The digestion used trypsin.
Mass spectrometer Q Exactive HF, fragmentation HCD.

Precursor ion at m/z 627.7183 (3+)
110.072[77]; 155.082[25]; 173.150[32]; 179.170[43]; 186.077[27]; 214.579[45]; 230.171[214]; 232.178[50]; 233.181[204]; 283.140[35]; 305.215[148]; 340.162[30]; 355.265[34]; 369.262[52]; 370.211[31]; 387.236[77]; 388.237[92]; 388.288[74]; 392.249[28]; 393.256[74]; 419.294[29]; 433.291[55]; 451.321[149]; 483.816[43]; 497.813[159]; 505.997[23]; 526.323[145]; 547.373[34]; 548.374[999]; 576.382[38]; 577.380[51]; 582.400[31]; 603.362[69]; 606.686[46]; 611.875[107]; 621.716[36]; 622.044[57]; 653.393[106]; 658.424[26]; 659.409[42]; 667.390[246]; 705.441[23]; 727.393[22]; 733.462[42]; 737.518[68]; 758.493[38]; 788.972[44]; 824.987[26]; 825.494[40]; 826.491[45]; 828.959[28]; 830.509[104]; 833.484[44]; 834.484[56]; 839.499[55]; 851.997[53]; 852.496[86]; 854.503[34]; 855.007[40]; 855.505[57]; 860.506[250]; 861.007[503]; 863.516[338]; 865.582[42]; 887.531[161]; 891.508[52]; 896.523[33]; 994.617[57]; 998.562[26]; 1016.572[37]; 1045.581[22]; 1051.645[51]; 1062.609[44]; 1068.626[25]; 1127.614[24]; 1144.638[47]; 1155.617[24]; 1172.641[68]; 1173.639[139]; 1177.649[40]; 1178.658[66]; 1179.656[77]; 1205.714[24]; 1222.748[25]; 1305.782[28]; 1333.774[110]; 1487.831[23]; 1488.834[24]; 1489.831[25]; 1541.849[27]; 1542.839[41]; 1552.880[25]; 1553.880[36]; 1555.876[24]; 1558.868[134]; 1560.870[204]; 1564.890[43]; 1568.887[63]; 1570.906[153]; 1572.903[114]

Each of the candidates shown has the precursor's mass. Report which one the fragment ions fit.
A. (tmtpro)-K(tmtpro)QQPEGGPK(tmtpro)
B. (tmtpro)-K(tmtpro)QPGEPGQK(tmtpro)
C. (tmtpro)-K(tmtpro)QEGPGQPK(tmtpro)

C = (tmtpro)-K(tmtpro)QEGPGQPK(tmtpro). Matched b and y ions per candidate: 10 for A, 8 for B and 19 for C.

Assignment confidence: near certain
Peaks accounted for: 283.140 = internal-PGQ, 305.215 = intact tag, 340.162 = internal-GPGQ, 369.262 = b1^2+, 433.291 = b2^2+, 451.321 = y1, 497.813 = b3^2+, 526.323 = b4^2+, 548.374 = y2, 603.362 = b6^2+, 621.716 = p-H2O^3+, 622.044 = p-NH3^3+, 658.424 = y3-H2O, 659.409 = y3-NH3, 667.390 = b7^2+, 733.462 = y4, 737.518 = b1, 830.509 = y5, 865.582 = b2, 887.531 = y6, 994.617 = b3, 998.562 = y7-H2O, 1016.572 = y7, 1051.645 = b4, 1127.614 = y8-NH3, 1144.638 = y8, 1205.714 = b6, 1305.782 = a7, 1333.774 = b7